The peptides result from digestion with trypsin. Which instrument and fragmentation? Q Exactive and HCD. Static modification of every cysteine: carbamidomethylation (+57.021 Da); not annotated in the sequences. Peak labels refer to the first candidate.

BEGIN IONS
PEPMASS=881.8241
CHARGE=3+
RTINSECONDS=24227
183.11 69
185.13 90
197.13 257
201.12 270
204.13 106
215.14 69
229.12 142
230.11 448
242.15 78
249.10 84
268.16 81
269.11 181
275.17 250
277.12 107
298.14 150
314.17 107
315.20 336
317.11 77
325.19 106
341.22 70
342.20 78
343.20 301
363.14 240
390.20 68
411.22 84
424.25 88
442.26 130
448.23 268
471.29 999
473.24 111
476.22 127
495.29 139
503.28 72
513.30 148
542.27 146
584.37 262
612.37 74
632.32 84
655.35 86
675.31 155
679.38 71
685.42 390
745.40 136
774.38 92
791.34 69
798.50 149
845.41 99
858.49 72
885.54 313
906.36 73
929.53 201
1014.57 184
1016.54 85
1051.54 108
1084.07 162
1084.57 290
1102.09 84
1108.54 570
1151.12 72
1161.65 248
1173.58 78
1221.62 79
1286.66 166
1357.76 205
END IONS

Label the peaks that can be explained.
204.13  y(2)
275.17  y(3)
471.29  y(5)
584.37  y(6)
685.42  y(7)
798.50  y(8)
885.54  y(9)
1014.57  y(10)
1161.65  y(11)
1357.76  y(13)
679.38  y(13)(2+)
1016.54  y(19)(2+)
1151.12  y(22)(2+)
230.11  b(3)
343.20  b(4)
442.26  b(5)
513.30  b(6)
612.37  b(7)
1173.58  b(12)
1286.66  b(13)
325.19  b(4)-H2O
424.25  b(5)-H2O
495.29  b(6)-H2O
315.20  a(4)
183.11  internal VT-H2O
197.13  internal PV
201.12  internal VT
215.14  internal IT
242.15  internal AGI
268.16  internal PVA
277.12  internal FE
341.22  internal AGIV
473.24  internal PVFE

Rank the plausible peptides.
TAGIVAVTDKGCLPVFESITLPVAGK (prob. 90%)